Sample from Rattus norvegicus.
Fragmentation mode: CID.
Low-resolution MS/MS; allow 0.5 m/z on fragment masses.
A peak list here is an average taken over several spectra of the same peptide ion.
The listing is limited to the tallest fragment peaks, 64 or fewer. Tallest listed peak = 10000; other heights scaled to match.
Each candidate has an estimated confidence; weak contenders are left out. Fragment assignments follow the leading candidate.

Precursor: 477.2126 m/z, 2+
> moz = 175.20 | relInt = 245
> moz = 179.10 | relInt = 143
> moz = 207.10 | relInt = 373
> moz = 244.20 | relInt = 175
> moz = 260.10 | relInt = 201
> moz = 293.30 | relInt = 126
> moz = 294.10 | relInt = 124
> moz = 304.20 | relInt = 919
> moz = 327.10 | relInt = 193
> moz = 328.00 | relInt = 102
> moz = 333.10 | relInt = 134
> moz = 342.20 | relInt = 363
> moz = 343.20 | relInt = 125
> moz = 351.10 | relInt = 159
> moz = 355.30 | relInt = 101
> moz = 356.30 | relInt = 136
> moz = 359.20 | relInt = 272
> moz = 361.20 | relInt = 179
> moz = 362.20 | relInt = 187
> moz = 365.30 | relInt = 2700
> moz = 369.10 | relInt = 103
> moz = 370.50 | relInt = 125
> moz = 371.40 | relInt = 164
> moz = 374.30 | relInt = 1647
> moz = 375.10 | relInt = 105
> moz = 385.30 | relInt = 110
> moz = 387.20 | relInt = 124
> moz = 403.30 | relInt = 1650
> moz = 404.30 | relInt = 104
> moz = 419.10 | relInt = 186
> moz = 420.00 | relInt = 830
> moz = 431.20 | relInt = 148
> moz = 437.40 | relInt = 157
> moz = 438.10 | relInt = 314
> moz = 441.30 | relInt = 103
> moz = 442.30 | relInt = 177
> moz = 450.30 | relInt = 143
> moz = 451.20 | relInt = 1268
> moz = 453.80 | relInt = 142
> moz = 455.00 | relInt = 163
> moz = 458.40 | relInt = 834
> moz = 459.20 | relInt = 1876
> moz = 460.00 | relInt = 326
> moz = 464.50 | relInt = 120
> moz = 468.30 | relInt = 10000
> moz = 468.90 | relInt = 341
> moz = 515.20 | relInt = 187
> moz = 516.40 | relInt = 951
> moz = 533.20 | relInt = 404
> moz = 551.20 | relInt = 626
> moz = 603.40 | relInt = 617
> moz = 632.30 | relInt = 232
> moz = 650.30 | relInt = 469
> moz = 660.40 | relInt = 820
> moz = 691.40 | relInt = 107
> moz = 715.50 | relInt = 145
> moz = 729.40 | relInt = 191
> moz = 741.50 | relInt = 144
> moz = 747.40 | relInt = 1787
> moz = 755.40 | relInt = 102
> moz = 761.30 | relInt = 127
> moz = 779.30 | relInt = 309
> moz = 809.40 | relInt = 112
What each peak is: 175.20 [y1+]; 207.10 [b2+]; 304.20 [y2+]; 365.30 [y7-H2O++]; 374.30 [y7++]; 403.30 [y3+]; 404.30 [y3+ isotope]; 420.00 [b5-H2O+]; 438.10 [b5+]; 468.30 [parent-H2O++]; 516.40 [y4+]; 533.20 [b6-H2O+]; 551.20 [b6+]; 603.40 [y5+]; 632.30 [b7-H2O+]; 650.30 [b7+]; 660.40 [y6+]; 747.40 [y7+]; 779.30 [b8+]
Rank 1: CCSGSLVER (high, 99%)
Chemical formula: C36H64N12O14S2
Calculated mass: 952.4106 Da
Intensity explained: 70%
Bond coverage: 7 of 8
Species: Rattus norvegicus